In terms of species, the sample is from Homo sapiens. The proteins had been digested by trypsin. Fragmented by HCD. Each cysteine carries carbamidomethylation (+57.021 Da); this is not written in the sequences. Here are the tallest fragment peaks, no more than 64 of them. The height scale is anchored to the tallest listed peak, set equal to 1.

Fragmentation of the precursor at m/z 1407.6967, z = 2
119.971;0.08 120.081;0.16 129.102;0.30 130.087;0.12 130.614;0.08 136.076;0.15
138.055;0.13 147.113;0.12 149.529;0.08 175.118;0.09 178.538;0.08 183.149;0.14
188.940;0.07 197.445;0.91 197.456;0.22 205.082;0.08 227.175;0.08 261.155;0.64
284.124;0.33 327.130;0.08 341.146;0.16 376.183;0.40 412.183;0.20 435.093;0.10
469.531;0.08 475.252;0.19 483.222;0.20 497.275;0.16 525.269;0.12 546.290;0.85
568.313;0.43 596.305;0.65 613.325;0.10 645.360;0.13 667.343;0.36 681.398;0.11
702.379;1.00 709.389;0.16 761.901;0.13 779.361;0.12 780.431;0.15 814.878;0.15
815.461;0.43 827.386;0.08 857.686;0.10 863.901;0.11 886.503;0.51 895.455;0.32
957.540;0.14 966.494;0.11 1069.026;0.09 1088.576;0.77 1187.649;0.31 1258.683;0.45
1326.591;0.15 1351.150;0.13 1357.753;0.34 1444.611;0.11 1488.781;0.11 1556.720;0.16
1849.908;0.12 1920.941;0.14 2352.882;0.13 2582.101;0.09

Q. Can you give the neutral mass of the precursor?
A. 2813.379 Da = 2 × (m/z − 1.00728).

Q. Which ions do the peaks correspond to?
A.
147.113  y1
261.155  y3
376.183  y4
475.252  y5
546.290  y6
645.360  y7
702.379  y8
815.461  y9
886.503  y10
957.540  y11
1088.576  y12
1187.649  y13
1258.683  y14
1357.753  y15
1488.781  y16
1351.150  y29^2
525.269  b6
596.305  b7
709.389  b8
780.431  b9
895.455  b10
966.494  b11
1326.591  b14
1556.720  b16
129.102  y1-H2O
130.087  y1-NH3
183.149  a2
497.275  a6
568.313  a7
681.398  a8
284.124  internal PGE
341.146  internal PGEG
412.183  internal PGEGA
483.222  internal PGEGAA

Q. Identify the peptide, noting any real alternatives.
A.
1) LPGEGAALADACEAMVAVMAALGVAVDGGK - 0.99

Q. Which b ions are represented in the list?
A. b6, b7, b8, b9, b10, b11, b14 and b16.